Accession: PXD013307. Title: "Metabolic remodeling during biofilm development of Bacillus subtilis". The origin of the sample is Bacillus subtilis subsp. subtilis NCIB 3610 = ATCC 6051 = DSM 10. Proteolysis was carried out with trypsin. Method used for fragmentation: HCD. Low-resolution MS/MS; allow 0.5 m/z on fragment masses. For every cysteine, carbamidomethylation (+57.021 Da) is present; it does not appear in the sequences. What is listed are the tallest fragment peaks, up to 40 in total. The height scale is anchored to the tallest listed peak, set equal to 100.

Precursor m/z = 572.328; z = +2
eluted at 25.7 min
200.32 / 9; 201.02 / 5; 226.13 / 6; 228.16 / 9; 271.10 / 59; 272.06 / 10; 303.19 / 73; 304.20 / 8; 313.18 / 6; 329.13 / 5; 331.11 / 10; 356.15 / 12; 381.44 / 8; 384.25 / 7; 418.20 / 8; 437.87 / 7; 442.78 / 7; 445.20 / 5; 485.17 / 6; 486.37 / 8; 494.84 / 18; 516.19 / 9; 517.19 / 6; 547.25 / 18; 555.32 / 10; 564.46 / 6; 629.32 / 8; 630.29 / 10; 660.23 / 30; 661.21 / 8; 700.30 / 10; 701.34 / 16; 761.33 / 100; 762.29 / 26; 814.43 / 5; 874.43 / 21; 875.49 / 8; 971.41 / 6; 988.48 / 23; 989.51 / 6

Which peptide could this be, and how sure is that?
DTNLALAAAKR
P(correct): 0.99

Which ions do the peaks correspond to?
303.19: y2, 313.18: b3-18, 331.11: b3, 356.15: y3-18, 445.20: y4, 485.17: b10^2, 516.19: y5, 629.32: y6, 700.30: y7

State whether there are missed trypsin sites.
Yes: after K10 (1 in all).

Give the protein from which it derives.
Uncharacterized oxidoreductase YfjR (yfjR, O34969), residues 240 to 250.

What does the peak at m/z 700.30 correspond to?
The peak at m/z 700.30 is the ion y7, which here means the last 7 residues (ALAAAKR), charge 1+.

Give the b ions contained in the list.
b3 and b10.